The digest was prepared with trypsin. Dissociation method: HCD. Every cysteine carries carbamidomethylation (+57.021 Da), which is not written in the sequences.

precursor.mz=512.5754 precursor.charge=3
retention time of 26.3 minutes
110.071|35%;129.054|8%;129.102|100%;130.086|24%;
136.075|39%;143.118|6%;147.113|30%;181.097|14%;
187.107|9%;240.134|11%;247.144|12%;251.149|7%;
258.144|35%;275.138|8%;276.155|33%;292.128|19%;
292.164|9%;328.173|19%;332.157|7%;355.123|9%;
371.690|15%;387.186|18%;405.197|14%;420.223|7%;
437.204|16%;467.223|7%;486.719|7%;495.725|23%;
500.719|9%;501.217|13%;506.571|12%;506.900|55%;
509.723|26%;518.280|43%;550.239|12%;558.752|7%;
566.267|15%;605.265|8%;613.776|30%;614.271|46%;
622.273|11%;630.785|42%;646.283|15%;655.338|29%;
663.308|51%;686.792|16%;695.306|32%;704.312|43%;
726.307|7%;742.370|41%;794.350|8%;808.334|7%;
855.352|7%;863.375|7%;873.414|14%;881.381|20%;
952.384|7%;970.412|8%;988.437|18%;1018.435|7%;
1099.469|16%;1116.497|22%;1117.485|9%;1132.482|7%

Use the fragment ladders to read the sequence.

The precursor has m/z 512.5754 and charge 3+, which gives a neutral mass of 1534.704 Da.

y ladder, read from the C-terminal end, beginning with water plus a proton (19.018):
y1 147.113: +128.095 = K
y2 276.155: +129.042 = E
y3 405.197: +129.042 = E
y4 518.280: +113.083 = L/I
y5 655.338: +137.058 = H
y6 742.370: +87.032 = S
y7 873.414: +131.044 = M
y8 988.437: +115.023 = a gap consistent with D
y9 1116.497: +128.060 = Q
Between the last y ion and the whole peptide (MH+): 419.21 = a gap, not read here

From the N-terminus, the b series, with one proton (1.007) as its origin:
b2 292.164: +291.157 = possibly K + Y (order not shown)
b3 420.223: +128.059 = Q
b5 663.308: +243.085 = possibly D + Q, or E + N, or G + W (order not shown)
b6 794.350: +131.042 = M
b7 881.381: +87.031 = S
b8 1018.435: +137.054 = H

The steps fix (291.157 Da)QQ(115.023 Da)MSHLEEK, where a mass stands for residues that they leave open. Mass does not tell L from I, so L stands for either.

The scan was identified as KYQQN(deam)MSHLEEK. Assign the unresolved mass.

KY weighs 291.158, for the gap of 291.157.
N(deam) weighs 115.027, for the gap of 115.023.
The whole peptide comes to 1534.709 Da, against 1534.704 measured.

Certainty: 0.99
Marked peaks: Imm-H (110.07) | y1-H2O+ (129.10) | y1-NH3+ (130.09) | Imm-Y (136.08) | y1+ (147.11) | int. HL (251.15) | y2-H2O+ (258.14) | b2-NH3+ (275.14) | y2+ (276.16) | int. YQ (292.13) | b2+ (292.16) | y5++ (328.17) | b5++ (332.16) | y6++ (371.69) | y3-H2O+ (387.19) | y3+ (405.20) | b3+ (420.22) | int. SHLE (467.22) | b8-H2O++ (500.72) | p-H2O+++ (506.57) | p-NH3+++ (506.90) | b8++ (509.72) | y4+ (518.28) | y9-NH3++ (550.24) | y9++ (558.75) | b9++ (566.27) | y10-H2O++ (613.78) | y10-NH3++ (614.27) | b10-NH3++ (622.27) | b10++ (630.79) | b5-NH3+ (646.28) | y5+ (655.34) | b5+ (663.31) | b11-NH3++ (686.79) | b11++ (695.31) | y11++ (704.31) | y6+ (742.37) | b6+ (794.35) | b7-H2O+ (863.38) | y7+ (873.41) | b7+ (881.38) | y8+ (988.44) | b8+ (1018.44) | y9-NH3+ (1099.47) | y9+ (1116.50)